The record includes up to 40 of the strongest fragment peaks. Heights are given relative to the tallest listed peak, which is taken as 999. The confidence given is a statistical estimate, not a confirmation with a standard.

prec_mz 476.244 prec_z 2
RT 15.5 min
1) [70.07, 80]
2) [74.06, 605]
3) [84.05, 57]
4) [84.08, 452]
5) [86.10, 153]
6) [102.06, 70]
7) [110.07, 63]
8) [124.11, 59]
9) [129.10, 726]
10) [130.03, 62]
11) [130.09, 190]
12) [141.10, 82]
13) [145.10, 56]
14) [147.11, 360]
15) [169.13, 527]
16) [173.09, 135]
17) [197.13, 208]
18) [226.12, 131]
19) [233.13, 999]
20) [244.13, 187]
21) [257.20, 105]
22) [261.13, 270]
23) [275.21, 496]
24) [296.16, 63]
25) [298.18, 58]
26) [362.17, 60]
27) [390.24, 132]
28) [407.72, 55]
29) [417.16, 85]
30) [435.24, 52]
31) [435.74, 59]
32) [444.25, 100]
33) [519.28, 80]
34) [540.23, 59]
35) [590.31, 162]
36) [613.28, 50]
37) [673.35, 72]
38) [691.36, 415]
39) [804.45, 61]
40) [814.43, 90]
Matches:
- M[Oxidation]LTAEDKK 99%
Modified residues: oxidation on M1
Theoretical neutral mass: 950.4743 Da
Bonds covered: 7 of 7
Observed mass: 950.473 Da
Fragment annotation:
1) [70.07, 80] [?]
2) [74.06, 605] [imm. T]
3) [84.05, 57] [imm. E-H2O]
4) [84.08, 452] [imm. K-NH3]
5) [86.10, 153] [imm. L/I]
6) [102.06, 70] [imm. E]
7) [110.07, 63] [?]
8) [124.11, 59] [?]
9) [129.10, 726] [y1-H2O]
10) [130.03, 62] [?]
11) [130.09, 190] [y1-NH3]
12) [141.10, 82] [?]
13) [145.10, 56] [int. TA-CO]
14) [147.11, 360] [y1]
15) [169.13, 527] [?]
16) [173.09, 135] [int. TA]
17) [197.13, 208] [b2-CH4SO]
18) [226.12, 131] [?]
19) [233.13, 999] [a2]
20) [244.13, 187] [int. DK]
21) [257.20, 105] [y2-H2O]
22) [261.13, 270] [b2]
23) [275.21, 496] [y2]
24) [296.16, 63] [?]
25) [298.18, 58] [b3-CH4SO]
26) [362.17, 60] [b3]
27) [390.24, 132] [y3]
28) [407.72, 55] [?]
29) [417.16, 85] [int. TAED]
30) [435.24, 52] [?]
31) [435.74, 59] [?]
32) [444.25, 100] [?]
33) [519.28, 80] [y4]
34) [540.23, 59] [?]
35) [590.31, 162] [y5]
36) [613.28, 50] [b6-CH4SO]
37) [673.35, 72] [y6-H2O]
38) [691.36, 415] [y6]
39) [804.45, 61] [y7]
40) [814.43, 90] [?]

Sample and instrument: Cleaved with trypsin. The experiment used HCD for fragmentation.